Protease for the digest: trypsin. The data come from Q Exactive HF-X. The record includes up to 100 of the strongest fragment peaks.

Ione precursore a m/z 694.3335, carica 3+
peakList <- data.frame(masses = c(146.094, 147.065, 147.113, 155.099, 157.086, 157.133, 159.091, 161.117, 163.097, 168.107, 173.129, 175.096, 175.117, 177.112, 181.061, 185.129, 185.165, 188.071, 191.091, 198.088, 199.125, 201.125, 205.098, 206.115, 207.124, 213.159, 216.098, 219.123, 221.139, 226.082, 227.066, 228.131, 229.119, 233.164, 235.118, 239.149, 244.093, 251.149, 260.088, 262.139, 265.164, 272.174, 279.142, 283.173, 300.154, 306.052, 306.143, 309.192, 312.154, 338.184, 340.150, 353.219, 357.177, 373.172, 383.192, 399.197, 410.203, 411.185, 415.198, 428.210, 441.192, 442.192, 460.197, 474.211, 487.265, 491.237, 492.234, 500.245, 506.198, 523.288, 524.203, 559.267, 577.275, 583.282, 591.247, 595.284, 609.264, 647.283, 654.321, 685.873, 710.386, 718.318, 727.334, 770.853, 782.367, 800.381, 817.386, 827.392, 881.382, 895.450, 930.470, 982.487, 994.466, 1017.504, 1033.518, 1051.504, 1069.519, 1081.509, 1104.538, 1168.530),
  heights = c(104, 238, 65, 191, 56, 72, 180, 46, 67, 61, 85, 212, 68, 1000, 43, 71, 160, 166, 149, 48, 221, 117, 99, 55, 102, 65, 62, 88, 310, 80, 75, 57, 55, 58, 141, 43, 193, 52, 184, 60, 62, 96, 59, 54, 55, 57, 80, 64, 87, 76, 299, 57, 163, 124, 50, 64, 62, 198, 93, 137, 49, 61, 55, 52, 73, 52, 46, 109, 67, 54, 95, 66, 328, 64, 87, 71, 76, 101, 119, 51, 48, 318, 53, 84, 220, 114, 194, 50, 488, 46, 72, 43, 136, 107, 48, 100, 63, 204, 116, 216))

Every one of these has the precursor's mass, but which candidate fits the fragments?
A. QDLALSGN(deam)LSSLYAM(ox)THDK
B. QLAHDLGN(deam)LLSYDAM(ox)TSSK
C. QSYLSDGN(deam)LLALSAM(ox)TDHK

(A)
A count of matched b and y ions gives 17 for A, 1 for B and 6 for C.

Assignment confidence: 0.95
Fragment ions:
y1: 147.113
a2: 216.098
b2-18: 226.082
b2-17: 227.066
b2: 244.093
SGN(deam) internal: 260.088
y2: 262.139
DLA internal: 300.154
b3-17: 340.150
b3: 357.177
LSGN(deam) internal: 373.172
y3: 399.197
b4-18: 410.203
b4-17: 411.185
b4: 428.210
y7^2+: 441.192
y4: 500.245
b5-18: 523.288
y5-64: 583.282
y5: 647.283
y6-64: 654.321
y6: 718.318
y13^2+: 727.334
y14^2+: 770.853
b8-18: 782.367
b8: 800.381
y7-64: 817.386
y15^2+: 827.392
y7: 881.382
b9-18: 895.450
y8-64: 930.470
b10-18: 982.487
y8: 994.466
y9-64: 1017.504
b11-18: 1069.519
y10-64: 1104.538
y10: 1168.530